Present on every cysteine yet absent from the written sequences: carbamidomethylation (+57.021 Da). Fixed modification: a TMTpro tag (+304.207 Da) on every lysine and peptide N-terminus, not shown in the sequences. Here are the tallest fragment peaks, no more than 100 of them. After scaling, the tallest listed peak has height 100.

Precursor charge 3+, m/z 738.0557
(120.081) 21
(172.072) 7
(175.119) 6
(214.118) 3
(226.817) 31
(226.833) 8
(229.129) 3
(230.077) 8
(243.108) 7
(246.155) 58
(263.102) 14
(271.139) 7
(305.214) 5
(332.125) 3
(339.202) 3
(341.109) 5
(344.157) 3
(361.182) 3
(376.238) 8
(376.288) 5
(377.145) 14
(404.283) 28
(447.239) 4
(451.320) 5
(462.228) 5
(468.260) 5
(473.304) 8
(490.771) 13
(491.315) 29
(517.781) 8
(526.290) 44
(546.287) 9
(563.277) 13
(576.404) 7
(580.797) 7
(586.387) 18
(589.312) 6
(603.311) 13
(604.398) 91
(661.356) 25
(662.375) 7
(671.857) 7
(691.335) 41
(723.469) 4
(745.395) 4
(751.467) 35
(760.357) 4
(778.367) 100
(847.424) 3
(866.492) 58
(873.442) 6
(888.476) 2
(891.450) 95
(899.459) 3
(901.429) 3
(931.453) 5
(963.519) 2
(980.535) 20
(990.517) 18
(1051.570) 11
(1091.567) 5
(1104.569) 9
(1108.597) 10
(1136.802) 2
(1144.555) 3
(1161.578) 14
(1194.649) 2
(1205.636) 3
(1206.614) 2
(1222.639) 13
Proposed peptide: VSIFDNAGNVISGATTDAR (secure, 99%)
Modifications: only the fixed ones | Formula: C88[13C]7H155N25[15N]2O33 | Theoretical neutral mass: 2211.1456 Da | Matched intensity: 77% | Bond coverage: 17 of 18 | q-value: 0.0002 | Protein match: Putative lipoprotein (Bd0296, Q6MR05) | Protein's organism: Bdellovibrio bacteriovorus
Fragment matches:
m/z 778.367: y8+
m/z 891.450: y9+
m/z 604.398: b3+
m/z 866.492: b5+
m/z 246.155: y2+
m/z 691.335: y7+
m/z 751.467: b4+
m/z 491.315: b2+
m/z 404.283: b1+
m/z 120.081: imm(F)
m/z 980.535: b6+
m/z 990.517: y10+
m/z 586.387: b3-H2O+
m/z 1161.578: y12+
m/z 377.145: FDN internal
m/z 263.102: FD internal
m/z 563.277: y5+
m/z 1222.639: b9+
m/z 1051.570: b7+
m/z 1108.597: b8+
m/z 1104.569: y11+
m/z 473.304: b2-H2O+
m/z 230.077: DN internal
m/z 172.072: GN internal
m/z 576.404: a3+
m/z 271.139: GNV internal
m/z 243.108: NAG internal
m/z 175.119: y1+
m/z 873.442: y9-H2O+
m/z 1091.567: b8-NH3+
m/z 305.214: cleaved tag
m/z 376.288: a1+
m/z 462.228: y4+
m/z 760.357: y8-H2O+
m/z 723.469: a4+
m/z 214.118: NV internal
m/z 1144.555: y12-NH3+
m/z 344.157: y3-NH3+
m/z 361.182: y3+
m/z 229.129: y2-NH3+
m/z 963.519: b6-NH3+
m/z 1194.649: a9+

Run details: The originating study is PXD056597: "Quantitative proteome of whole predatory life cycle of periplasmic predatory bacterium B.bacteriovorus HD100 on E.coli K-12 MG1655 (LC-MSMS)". Taxonomy: Bdellovibrio bacteriovorus HD100. Sample conditions: strain: HD100 and K-12 MG1655; material: cell pellet; genotype: wild type; medium: Ca/HEPES buffer. Protease: trypsin. Instrument of acquisition: Orbitrap Fusion Lumos.